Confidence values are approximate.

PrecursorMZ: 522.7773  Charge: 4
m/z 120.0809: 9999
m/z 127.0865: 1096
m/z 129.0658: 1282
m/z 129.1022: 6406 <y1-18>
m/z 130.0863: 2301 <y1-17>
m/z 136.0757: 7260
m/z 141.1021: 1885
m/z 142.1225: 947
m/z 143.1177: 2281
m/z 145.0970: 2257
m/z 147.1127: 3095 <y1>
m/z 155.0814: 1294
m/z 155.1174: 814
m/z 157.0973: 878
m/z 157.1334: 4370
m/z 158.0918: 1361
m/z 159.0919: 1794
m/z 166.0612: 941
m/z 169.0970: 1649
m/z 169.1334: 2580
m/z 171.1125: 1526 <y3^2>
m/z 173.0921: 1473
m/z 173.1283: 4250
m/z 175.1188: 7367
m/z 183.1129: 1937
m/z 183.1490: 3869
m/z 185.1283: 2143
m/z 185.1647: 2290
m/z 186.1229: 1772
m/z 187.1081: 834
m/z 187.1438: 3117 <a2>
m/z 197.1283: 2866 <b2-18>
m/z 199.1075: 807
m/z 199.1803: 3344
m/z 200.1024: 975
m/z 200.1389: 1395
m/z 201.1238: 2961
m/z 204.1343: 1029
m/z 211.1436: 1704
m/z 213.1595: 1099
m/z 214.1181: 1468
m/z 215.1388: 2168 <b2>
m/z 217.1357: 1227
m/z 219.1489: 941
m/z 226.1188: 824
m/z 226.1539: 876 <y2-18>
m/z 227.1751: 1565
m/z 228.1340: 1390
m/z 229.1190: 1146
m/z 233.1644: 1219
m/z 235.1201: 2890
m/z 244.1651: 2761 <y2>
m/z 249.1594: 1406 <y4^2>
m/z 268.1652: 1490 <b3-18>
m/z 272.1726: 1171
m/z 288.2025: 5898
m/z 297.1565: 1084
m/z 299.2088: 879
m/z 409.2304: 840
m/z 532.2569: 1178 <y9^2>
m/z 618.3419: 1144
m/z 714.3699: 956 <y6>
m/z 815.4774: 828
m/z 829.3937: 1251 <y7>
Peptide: ITAITDVTPIPHN[+0.9840]GC[+57.0215]RPPK 90%
Chemical formula: C91H150N26O28S; Calculated mass: 2087.0834 Da; Cleavages seen: 8 of 18; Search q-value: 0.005; Precursor neutral mass: 2087.080 Da

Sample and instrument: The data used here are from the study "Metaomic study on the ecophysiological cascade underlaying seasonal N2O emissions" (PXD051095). Bead-beating in TEAB/NaDOC/B-PER, TCA precipitation, urea, DTT/IAA, trypsin digestion, HLB SPE; nanoLC C18 150-min gradient on Q Exactive Plus, DDA top10 HCD. Proteolytic enzyme: trypsin. Which instrument and fragmentation? Q Exactive Plus and HCD.